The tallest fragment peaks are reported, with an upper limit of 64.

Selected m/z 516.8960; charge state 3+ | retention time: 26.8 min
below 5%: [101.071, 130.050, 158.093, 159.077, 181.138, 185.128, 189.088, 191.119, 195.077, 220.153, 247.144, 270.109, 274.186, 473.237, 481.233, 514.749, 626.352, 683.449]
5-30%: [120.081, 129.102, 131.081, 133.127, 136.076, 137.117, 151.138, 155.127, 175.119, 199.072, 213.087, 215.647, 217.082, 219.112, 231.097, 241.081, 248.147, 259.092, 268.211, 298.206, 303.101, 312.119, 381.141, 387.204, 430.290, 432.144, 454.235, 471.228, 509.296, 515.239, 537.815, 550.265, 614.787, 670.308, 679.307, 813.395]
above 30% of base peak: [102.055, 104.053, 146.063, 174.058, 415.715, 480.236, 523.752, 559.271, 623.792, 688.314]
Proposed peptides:
- (ac)-MEEASEGGGNDRVR - secure, 99%
Modifications: acetylation on the N-terminus | Chemical formula: C59H97N21O26S | Theoretical neutral mass: 1547.6634 Da | Precursor error: +1.8 ppm | Intensity explained: 79% | Bonds covered: 10 of 13 | Observed mass: 1547.666 Da | Order not shown by the fragments: G8-D11
Fragment matches: {"y1": 175.119, "y2": 274.186, "y3": 430.290, "y3²⁺": 215.647, "y7²⁺": 387.204, "y8²⁺": 415.715, "y9²⁺": 480.236, "y10²⁺": 523.752, "y11²⁺": 559.271, "y12²⁺": 623.792, "y13²⁺": 688.314, "b1": 174.058, "b2": 303.101, "b3": 432.144, "y1-NH3": 158.093, "y8-NH3": 813.395, "y9-H2O²⁺": 471.228, "y10-H2O²⁺": 514.749, "y10-NH3²⁺": 515.239, "y11-H2O²⁺": 550.265, "y12-H2O²⁺": 614.787, "y13-H2O²⁺": 679.307, "a1": 146.063, "int AS-CO": 131.081, "int AS": 159.077, "int SE-CO": 189.088, "int SE-H2O": 199.072, "int SE": 217.082, "int EE-CO": 231.097, "int EE-H2O": 241.081, "int EE": 259.092, "immonium E": 102.055, "immonium M": 104.053}

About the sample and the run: The sample was prepared from Homo sapiens. Proteolytic enzyme: trypsin. Fragmentation mode: HCD.